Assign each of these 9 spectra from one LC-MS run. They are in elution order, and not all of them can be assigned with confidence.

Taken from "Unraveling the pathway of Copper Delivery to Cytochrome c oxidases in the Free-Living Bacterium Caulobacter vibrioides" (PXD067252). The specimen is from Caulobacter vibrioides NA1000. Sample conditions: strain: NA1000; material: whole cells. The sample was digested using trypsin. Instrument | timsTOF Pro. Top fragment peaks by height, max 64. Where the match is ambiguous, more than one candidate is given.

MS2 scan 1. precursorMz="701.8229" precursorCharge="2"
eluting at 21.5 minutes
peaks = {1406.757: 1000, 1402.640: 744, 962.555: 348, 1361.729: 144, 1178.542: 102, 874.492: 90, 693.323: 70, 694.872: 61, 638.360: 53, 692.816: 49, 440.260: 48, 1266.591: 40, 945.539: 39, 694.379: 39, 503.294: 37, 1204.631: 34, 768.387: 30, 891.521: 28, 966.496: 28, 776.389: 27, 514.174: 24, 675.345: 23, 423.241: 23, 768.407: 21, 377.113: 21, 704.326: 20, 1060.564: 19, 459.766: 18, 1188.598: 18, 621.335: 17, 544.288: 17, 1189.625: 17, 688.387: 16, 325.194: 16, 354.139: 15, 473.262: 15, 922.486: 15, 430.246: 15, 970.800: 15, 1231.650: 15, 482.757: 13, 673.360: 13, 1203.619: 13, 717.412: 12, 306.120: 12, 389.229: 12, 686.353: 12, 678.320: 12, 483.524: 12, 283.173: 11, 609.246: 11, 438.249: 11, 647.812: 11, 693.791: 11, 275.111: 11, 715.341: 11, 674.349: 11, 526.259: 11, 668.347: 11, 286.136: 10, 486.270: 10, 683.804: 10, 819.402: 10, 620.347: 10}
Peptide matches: {"HSEC(+57.02)LTGDALGSR": "medium"}
Measured neutral mass: 1401.631 Da
Peak annotations: {"b3": 354.139, "y5-NH3": 486.270, "y5": 503.294, "b4": 514.174, "b5-H2O": 609.246, "y7": 675.345, "precursor-H2O++": 692.816, "precursor-NH3++": 693.323, "y8": 776.389, "y11": 1178.542, "precursor": 1402.640}

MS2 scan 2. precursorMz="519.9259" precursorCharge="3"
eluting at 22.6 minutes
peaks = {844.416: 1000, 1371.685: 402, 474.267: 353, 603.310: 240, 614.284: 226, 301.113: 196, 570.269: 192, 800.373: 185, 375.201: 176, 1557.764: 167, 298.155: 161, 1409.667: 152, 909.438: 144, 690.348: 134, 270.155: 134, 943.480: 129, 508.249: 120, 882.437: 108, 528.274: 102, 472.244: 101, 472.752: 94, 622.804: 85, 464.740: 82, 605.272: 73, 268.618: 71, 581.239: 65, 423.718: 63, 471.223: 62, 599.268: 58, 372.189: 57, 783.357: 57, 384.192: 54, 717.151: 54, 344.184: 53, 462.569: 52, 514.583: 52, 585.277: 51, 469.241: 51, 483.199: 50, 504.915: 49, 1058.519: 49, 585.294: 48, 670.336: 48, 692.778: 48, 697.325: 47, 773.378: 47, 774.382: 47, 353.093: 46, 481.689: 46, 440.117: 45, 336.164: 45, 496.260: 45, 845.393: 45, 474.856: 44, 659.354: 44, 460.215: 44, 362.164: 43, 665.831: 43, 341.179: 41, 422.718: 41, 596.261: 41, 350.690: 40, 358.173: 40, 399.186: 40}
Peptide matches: {"WKGENVAT(-18.01)SEVAER": "fairly high"}
Share of listed intensity explained: 52%
Taxon: Caulobacter vibrioides
Measured neutral mass: 1556.756 Da
Residues whose order the peaks leave open: K2-N5, A12-R14
Peak annotations: {"b2-NH3": 298.155, "int GEN": 301.113, "int VAT(-18.01)S": 341.179, "y3-NH3": 358.173, "y3": 375.201, "b7-H2O++": 384.192, "int T(-18.01)SEV": 399.186, "y8++": 422.718, "y9++": 472.244, "y4": 474.267, "y11-NH3++": 585.277, "y5-H2O": 585.294, "y5": 603.310, "y6": 690.348, "b6-NH3": 697.325, "y7": 773.378, "y7 isotope": 774.382, "y8": 844.416, "y9": 943.480, "y13": 1371.685, "precursor": 1557.764}

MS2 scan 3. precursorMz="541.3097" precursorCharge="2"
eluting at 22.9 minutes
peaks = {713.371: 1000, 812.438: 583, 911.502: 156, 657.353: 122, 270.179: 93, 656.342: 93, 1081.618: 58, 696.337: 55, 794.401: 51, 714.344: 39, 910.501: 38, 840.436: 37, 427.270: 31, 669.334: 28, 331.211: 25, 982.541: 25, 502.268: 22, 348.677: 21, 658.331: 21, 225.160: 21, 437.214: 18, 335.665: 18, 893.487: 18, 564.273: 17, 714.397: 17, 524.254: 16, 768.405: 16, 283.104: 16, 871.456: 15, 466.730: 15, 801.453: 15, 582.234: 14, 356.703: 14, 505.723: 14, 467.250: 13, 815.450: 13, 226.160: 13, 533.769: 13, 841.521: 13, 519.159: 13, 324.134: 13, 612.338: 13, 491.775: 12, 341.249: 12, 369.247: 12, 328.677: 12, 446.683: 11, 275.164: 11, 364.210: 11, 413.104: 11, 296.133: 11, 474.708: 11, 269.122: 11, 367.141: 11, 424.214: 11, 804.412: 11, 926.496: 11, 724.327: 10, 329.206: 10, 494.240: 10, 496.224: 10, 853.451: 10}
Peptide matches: {"VAVVGAT(-18.01)GNVGR": "fairly high"}
Share of listed intensity explained: 70%
Measured neutral mass: 1080.605 Da
Residues whose order the peaks leave open: A6-T7, G8-N9, V10-R12
Peak annotations: {"int GAT(-18.01)G": 269.122, "b3": 270.179, "y7++": 328.677, "y3": 331.211, "y8-NH3++": 348.677, "b4": 369.247, "y11++": 491.775, "y5": 502.268, "y7": 656.342, "y8-NH3": 696.337, "y8": 713.371, "y9": 812.438, "y10-H2O": 893.487, "y10": 911.502, "y11": 982.541}

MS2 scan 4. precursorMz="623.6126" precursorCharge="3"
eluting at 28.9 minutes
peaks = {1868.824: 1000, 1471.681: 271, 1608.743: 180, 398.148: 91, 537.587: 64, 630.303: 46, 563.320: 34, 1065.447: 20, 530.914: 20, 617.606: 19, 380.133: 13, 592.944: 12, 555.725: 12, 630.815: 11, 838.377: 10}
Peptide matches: {"MEHPDFDRYDLSSTR": "fairly high"}
Share of listed intensity explained: 92%
Taxon: Caulobacter vibrioides
Measured neutral mass: 1867.816 Da
Cleavage: one end was not made by the enzyme
Residues whose order the peaks leave open: M1-E2, P4-D5, F6-D10, L11-R15
Peak annotations: {"b3-H2O": 380.133, "b3": 398.148, "y5": 563.320, "precursor-H2O+++": 617.606, "y10++": 630.303, "y12": 1471.681, "y13": 1608.743, "precursor": 1868.824}

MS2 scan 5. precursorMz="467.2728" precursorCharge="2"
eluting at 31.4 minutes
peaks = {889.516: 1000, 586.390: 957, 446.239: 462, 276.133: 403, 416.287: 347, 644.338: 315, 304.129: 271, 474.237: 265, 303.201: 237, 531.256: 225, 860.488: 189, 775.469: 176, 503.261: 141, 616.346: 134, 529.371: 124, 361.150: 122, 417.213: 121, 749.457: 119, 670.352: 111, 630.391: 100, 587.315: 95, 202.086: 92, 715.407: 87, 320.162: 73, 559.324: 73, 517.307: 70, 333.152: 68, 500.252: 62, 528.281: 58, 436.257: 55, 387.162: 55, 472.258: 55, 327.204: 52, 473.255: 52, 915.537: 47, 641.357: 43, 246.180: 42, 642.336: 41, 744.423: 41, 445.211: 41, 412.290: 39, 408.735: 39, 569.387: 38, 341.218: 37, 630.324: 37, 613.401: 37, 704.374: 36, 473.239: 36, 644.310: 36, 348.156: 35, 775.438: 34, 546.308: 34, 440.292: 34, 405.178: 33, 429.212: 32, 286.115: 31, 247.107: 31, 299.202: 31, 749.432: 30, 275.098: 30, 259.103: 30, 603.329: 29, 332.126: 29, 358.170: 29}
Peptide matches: {"T(-18.01)TYGIIGVK": "low", "TT(-18.01)YGIIGVK": "low"}
Positional isomers that this scan does not fully resolve.
Taxon: Caulobacter vibrioides
Measured neutral mass: 932.531 Da
Peak annotations (top candidate): {"y2": 246.180, "y3": 303.201, "a3": 320.162, "int GIIG": 341.218, "b3": 348.156, "b4-H2O": 387.162, "b4": 405.178, "y4": 416.287, "b5-H2O": 500.252, "y5": 529.371, "y6": 586.390, "b7-H2O": 670.352, "y7": 749.457}

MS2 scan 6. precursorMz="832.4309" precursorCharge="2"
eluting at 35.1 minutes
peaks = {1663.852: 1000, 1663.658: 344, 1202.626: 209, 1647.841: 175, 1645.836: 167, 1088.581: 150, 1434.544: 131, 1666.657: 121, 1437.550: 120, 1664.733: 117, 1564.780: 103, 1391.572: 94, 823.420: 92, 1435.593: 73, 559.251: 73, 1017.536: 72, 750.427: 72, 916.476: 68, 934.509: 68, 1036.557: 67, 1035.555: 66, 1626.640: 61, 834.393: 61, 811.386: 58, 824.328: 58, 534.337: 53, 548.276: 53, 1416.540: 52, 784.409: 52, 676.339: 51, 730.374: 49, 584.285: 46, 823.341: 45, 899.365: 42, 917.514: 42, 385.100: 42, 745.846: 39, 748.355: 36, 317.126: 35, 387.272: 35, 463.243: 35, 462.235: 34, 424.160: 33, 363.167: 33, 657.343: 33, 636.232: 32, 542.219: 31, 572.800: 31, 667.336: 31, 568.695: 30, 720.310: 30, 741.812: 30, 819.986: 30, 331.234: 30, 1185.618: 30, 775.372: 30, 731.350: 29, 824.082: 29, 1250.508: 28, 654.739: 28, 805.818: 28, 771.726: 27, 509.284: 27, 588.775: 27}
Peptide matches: {"VSQFNAT(-18.01)GQTNFVIR": "medium"}
Measured neutral mass: 1662.847 Da
Peak annotations: {"y3": 387.272, "b4": 462.235, "y9++": 509.284, "y4": 534.337, "b5-NH3": 559.251, "y13-H2O++": 730.374, "precursor-H2O++": 823.420, "y8": 934.509, "y9": 1017.536, "y10": 1088.581, "y11-NH3": 1185.618, "y11": 1202.626, "y14": 1564.780, "precursor": 1663.852}

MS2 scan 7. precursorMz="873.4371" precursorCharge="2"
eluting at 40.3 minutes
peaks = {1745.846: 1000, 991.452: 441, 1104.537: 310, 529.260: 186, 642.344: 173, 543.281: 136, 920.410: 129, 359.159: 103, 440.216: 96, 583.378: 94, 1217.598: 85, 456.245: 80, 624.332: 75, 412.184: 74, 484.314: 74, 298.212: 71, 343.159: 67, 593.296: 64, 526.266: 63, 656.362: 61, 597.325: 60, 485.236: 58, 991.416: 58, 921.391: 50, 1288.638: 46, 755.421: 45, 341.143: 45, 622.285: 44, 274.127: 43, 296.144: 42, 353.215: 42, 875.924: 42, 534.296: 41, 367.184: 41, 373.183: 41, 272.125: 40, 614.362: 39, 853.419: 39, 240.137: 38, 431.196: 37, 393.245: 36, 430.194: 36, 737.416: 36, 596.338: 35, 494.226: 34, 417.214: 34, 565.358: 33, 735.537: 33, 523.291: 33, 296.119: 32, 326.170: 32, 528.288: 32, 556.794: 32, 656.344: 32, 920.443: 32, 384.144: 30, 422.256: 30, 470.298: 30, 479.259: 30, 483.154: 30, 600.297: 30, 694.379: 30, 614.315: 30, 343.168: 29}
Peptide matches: {"VGDSVALLAET(-18.01)DGDFVR": "low", "VGDSVALLAETD(-18.01)GDFVR": "very low", "VGDSVALLAE(-18.01)TDGDFVR": "very low"}
Positional isomers that this scan does not fully resolve.
Taxon: Caulobacter vibrioides
Measured neutral mass: 1744.860 Da
Peak annotations (top candidate): {"b3": 272.125, "int ALL": 298.212, "b4-H2O": 341.143, "b4": 359.159, "b5-H2O": 440.216, "b6": 529.260, "y5": 593.296, "y11-H2O++": 600.297, "b7-H2O": 624.332, "b7": 642.344, "b8-H2O": 737.416, "b8": 755.421, "y8": 920.410, "y9": 991.452, "y10": 1104.537, "y11": 1217.598, "y12": 1288.638}

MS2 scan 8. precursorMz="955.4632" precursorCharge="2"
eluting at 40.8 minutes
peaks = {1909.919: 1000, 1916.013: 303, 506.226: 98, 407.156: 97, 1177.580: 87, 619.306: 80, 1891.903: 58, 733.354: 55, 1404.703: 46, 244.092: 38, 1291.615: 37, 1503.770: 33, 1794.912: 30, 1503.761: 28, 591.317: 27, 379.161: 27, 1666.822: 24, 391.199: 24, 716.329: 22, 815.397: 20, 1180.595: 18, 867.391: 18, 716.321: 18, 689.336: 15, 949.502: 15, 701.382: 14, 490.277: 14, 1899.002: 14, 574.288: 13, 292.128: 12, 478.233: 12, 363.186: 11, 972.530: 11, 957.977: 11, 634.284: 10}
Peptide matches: {"DGAYVLNPTLDEMKESK": "fairly high"}
Share of listed intensity explained: 75%
Taxon: Caulobacter vibrioides
Measured neutral mass: 1908.912 Da
Cleavage: one end was not made by the enzyme
Residues whose order the peaks leave open: G2-A3, P8-K14, E15-K17
Peak annotations: {"b3": 244.092, "int GAY": 292.128, "y3": 363.186, "a4": 379.161, "int GAYV": 391.199, "b4": 407.156, "b5": 506.226, "a6": 591.317, "b6": 619.306, "b7-NH3": 716.321, "b7": 733.354, "y10": 1177.580, "y11": 1291.615, "y12": 1404.703, "y13": 1503.770, "y14": 1666.822, "y16": 1794.912, "precursor": 1909.919}

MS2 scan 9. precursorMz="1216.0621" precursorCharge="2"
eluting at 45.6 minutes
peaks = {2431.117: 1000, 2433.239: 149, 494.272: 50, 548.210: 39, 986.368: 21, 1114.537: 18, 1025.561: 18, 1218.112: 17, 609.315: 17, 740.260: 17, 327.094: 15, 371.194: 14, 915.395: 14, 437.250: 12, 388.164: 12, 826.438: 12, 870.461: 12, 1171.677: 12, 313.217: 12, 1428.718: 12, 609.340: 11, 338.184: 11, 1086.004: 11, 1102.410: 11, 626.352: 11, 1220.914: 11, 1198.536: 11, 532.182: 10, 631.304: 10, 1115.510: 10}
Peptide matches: {"GFGNGN(+0.98)GNDGIESSVGVFIDGVYR": "very low", "GFGN(+0.98)GNGNDGIESSVGVFIDGVYR": "very low"}
Positional isomers that this scan does not fully resolve.
Measured neutral mass: 2430.110 Da
Peak annotations (top candidate): {"y2": 338.184, "y3": 437.250, "y4": 494.272, "b6": 548.210, "precursor": 2431.117}